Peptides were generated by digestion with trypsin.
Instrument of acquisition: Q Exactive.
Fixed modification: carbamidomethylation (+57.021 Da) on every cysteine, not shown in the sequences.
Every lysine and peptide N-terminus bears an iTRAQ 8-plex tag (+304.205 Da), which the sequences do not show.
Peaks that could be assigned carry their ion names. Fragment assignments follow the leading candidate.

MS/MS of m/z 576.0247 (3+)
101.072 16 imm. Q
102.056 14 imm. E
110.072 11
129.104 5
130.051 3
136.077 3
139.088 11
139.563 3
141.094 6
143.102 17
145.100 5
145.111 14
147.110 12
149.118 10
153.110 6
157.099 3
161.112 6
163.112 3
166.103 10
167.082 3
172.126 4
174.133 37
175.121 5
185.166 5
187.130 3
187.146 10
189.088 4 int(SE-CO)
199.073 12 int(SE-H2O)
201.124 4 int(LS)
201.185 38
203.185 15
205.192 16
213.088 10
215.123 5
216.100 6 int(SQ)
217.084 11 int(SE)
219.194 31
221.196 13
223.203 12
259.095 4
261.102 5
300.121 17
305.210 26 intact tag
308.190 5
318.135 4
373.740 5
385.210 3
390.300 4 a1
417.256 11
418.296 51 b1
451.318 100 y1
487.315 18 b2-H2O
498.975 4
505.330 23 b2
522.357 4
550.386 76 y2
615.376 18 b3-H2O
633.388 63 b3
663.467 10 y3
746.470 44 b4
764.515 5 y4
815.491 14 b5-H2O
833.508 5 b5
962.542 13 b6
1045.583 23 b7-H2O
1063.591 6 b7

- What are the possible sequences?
  LSQLSETLVK
Confidence: almost certain

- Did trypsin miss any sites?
  Zero.

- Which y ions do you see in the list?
  y1, y2, y3 and y4.